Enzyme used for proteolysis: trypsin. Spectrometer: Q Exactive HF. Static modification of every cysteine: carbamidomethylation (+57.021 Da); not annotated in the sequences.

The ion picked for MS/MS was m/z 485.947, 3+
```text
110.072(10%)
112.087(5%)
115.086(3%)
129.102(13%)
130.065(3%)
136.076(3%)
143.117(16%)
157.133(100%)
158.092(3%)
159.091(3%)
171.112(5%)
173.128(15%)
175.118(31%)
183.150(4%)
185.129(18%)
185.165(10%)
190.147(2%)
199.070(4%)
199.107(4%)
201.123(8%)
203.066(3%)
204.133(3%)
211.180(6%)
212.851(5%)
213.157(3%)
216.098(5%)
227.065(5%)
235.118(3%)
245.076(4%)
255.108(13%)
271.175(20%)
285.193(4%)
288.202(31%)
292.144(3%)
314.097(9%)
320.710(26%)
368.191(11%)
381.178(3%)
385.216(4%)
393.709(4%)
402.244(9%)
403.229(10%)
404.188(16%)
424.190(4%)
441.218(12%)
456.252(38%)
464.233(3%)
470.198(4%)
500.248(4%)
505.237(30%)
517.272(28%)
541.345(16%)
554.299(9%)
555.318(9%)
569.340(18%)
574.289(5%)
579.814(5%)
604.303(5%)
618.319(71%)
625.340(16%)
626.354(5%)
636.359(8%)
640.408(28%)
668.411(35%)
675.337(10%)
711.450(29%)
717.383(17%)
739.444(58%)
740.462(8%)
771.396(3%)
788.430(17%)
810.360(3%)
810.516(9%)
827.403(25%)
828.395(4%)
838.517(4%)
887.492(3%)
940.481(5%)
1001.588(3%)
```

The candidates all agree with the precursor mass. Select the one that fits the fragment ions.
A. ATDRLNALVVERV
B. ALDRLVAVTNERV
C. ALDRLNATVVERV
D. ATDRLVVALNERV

Candidate B, ALDRLVAVTNERV.

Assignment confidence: near certain, 99%
Identified fragments:
112.087 → immonium R-NH3
143.117 → internal VA-CO
157.133 → a2
171.112 → internal VA
173.128 → internal VT-CO
185.129 → b2
201.123 → internal VT
216.098 → internal TN
385.216 → y3-H2O
403.229 → y3
456.252 → b4
500.248 → y4-NH3
517.272 → y4
541.345 → a5
569.340 → b5
618.319 → y5
636.359 → y11++
640.408 → a6
668.411 → b6
711.450 → a7
717.383 → y6
739.444 → b7
771.396 → y7-NH3
788.430 → y7
810.516 → a8
838.517 → b8
887.492 → y8